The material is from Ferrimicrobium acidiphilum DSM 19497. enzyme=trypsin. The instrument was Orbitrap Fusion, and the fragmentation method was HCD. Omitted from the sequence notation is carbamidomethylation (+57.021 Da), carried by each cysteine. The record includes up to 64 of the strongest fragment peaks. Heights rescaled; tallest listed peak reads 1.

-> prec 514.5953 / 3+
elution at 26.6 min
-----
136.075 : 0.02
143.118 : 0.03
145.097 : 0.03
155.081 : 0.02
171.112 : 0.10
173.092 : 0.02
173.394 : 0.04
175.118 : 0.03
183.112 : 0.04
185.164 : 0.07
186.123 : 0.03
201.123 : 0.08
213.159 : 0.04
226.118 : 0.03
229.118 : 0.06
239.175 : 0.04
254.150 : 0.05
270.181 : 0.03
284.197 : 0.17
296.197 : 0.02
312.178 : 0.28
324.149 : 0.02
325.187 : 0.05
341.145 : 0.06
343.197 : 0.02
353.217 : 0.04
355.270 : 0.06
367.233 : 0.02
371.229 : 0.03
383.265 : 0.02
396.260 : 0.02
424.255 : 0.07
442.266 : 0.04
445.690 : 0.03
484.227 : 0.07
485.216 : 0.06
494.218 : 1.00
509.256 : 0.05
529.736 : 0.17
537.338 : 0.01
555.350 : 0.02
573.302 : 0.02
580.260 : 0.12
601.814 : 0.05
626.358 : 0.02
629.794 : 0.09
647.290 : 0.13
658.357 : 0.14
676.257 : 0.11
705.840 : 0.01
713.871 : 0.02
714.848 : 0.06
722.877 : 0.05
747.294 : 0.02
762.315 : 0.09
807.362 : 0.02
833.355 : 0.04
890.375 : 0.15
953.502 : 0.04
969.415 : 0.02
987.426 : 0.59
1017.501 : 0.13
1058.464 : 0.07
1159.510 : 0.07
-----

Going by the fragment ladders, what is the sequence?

For precursor m/z 514.5953 and charge 3+: neutral mass 1540.764 Da.

y ions in order from the C-terminus, measured from water plus a proton (19.018):
y1 175.118: +156.100 = R
y2 312.178: +137.060 = H
y4 484.227: +172.049 = maybe D + G; order not shown
y5 647.290: +163.063 = Y
y6 762.315: +115.025 = D
y7 833.355: +71.040 = A
y8 890.375: +57.020 = G
y9 987.426: +97.051 = P
y10 1058.464: +71.038 = A
y11 1159.510: +101.046 = T
Gap from the last y ion to MH+: 382.26 = a gap of unknown composition

b series | from N-terminus | start H+ (1.007):
b2 171.112: +170.105 = maybe A + V, or G + L/I; order not shown
b3 284.197: +113.085 = L/I
b4 383.265: +99.068 = V
b6 555.350: +172.085 = maybe A + T; order not shown

So far the sequence reads <170.105>LVTAPGADY<172.049>HR, with masses in place of the unread parts. Any L could be I.

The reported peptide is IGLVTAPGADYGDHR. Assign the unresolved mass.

The gap of 170.105 is IG, calculated 170.106.
The gap of 172.049 is GD, calculated 172.048.
The whole peptide comes to 1540.763 Da, against 1540.764 measured.

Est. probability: 0.99
Identified fragments: 494.218 y9++ | 987.426 y9 | 312.178 y2 | 284.197 b3 | 529.736 y10++ | 890.375 y8 | 647.290 y5 | 580.260 y11++ | 171.112 b2 | 629.794 y12++ | 762.315 y6 | 201.123 VT internal | 1058.464 y10 | 1159.510 y11 | 185.164 LV-CO internal | 484.227 y4 | 485.216 y9-H2O++ | 341.145 PGAD internal | 714.848 y14++ | 355.270 a4 | 183.112 VT-H2O internal | 833.355 y7 | 213.159 LV internal | 175.118 y1 | 145.097 TA-CO internal | 143.118 a2 | 270.181 GLV internal | 371.229 GLVT internal | 445.690 y8++ | 226.118 APG internal | 136.075 immonium Y | 173.092 TA internal | 383.265 b4 | 155.081 PG internal | 555.350 b6 | 324.149 y5++ | 969.415 y9-H2O | 537.338 b6-H2O | 705.840 y14-H2O++